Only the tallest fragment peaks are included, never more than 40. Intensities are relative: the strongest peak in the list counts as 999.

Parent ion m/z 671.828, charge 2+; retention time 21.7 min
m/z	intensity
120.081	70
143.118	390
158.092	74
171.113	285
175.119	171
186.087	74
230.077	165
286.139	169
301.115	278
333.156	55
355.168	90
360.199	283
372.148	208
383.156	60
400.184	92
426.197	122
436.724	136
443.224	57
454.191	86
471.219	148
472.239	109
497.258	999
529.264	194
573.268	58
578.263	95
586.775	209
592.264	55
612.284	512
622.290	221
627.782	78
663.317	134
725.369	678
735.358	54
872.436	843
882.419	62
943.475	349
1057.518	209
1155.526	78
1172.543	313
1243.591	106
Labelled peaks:
- 120.081: F immonium
- 143.118: a2
- 158.092: y1-NH3
- 171.113: b2
- 175.119: y1
- 186.087: internal NA
- 230.077: internal DN
- 286.139: b3
- 301.115: internal ADN
- 333.156: internal NAF
- 360.199: y3
- 372.148: internal ADNA
- 383.156: b4-NH3
- 400.184: b4
- 436.724: y7++
- 443.224: a5
- 454.191: b5-NH3
- 471.219: b5
- 472.239: y8++
- 497.258: y4
- 529.264: y9++
- 578.263: y10-NH3++
- 586.775: y10++
- 612.284: y5
- 622.290: y11++
- 663.317: p-NH3++
- 725.369: y6
- 872.436: y7
- 943.475: y8
- 1057.518: y9
- 1155.526: y10-NH3
- 1172.543: y10
- 1243.591: y11
Best match: VADNAFLDHGQR
Conf.: very high, 99%
Modifications: none | Calculated mass: 1341.6426 Da | Source protein: Peptidyl-prolyl cis-trans isomerase A (ppiA, P0AFL5) | Position in protein: 131-142 | Stretches of unproven order: G10-Q11

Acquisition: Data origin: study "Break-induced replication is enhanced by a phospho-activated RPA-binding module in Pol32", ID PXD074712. The study covers Escherichia coli and Saccharomyces cerevisiae. The sample: material: recombinant Trx-Pol32 RBM (aa 248-264) fusion protein expressed in E. coli; treatment: in vitro kinase reaction with TAP-tagged Rim11. Enzymatic digestion was performed using trypsin. Acquired on Orbitrap Exploris 480 with HCD.